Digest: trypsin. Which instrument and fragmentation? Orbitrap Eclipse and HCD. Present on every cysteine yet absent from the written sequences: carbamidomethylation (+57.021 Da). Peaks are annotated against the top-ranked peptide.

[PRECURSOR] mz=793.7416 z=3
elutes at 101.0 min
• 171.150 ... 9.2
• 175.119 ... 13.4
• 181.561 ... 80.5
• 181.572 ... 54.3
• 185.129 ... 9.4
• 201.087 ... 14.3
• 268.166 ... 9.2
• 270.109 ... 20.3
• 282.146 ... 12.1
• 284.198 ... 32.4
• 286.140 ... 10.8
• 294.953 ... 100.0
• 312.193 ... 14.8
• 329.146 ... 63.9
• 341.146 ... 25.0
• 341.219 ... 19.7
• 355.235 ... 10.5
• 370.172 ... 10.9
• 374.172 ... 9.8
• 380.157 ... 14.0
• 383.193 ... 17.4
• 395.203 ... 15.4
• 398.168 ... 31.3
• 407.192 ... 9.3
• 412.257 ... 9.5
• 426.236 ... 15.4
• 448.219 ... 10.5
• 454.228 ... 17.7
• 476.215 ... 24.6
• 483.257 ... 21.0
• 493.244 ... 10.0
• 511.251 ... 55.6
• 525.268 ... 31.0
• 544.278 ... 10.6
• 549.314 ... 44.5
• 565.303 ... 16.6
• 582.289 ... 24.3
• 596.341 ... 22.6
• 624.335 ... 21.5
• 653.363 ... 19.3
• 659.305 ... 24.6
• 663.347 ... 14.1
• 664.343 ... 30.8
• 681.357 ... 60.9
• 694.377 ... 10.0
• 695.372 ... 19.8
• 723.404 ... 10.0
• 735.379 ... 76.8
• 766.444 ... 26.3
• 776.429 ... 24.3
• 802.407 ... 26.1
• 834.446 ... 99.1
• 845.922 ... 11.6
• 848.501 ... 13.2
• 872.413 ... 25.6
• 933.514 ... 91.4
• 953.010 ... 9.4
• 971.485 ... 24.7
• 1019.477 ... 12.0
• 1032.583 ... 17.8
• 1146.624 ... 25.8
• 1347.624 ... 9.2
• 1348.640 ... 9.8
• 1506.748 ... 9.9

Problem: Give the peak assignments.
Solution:
m/z 175.12: y1 +R
m/z 549.31: y5
m/z 664.34: y6 +D
m/z 735.38: y7 +A
m/z 834.45: y8 +V
m/z 933.51: y9 +V
m/z 1032.58: y10 +V
m/z 1146.62: y11 +N
m/z 201.09: b2 +AE
m/z 329.15: b3 +Q
m/z 476.22: b4 +F
m/z 1019.48: b8
m/z 1347.62: b11 +DVN
m/z 565.30: y11-NH3²⁺
m/z 448.22: a4
m/z 286.14: int VAD
m/z 374.17: int PFE
m/z 412.26: int VNVV
m/z 544.28: int PFEK[Acetyl]
m/z 659.31: int PFEK[Acetyl]D

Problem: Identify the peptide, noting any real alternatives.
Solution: AEQFPFEK[Acetyl]DVNVVVADFGGIR
Estimated probability: 0.99

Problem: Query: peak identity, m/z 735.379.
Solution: Peak m/z 735.379 -> y7: the last 7 residues (ADFGGIR), charge 1+.

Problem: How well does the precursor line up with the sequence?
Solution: theoretical_mz=793.7375; error=+5.2 ppm.